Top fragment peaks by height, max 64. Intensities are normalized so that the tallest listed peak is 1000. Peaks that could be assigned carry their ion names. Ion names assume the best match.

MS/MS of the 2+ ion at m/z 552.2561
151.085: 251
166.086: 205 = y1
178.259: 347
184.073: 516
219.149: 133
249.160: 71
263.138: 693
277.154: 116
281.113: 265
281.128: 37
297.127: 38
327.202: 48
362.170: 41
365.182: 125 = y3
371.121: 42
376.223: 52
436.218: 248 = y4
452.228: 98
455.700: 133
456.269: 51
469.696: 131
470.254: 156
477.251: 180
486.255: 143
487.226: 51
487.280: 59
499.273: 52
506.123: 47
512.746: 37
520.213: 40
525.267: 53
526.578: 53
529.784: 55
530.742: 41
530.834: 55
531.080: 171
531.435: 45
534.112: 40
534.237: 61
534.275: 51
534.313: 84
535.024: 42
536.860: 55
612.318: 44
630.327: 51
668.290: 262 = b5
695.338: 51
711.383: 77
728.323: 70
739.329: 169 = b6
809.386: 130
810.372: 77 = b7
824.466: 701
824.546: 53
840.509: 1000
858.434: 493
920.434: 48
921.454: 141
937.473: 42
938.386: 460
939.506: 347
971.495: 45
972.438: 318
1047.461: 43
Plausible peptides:
1. EYDFIAAQF - 0.90
Formula: C53H70N10O16
Precursor mass error: +0.5 ppm
Bonds covered: 4 of 8
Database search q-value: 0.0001
Organism: Homo sapiens
Likely also present: VFDIHVIDF (2+, m/z 552.79): 281.11 y2; 362.17 b3; 630.33 y5; 711.38 b6; 824.47 b7; 858.43 y7

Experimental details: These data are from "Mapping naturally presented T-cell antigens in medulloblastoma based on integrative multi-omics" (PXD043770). The sample was obtained from Homo sapiens. Sample details: material: brain tumor tissue; clinical group: medulloblastoma; extract: HLA class I immunoprecipitation (W6/32). These are peptides measured without any protease digest. Measured on Orbitrap Fusion Lumos (CID).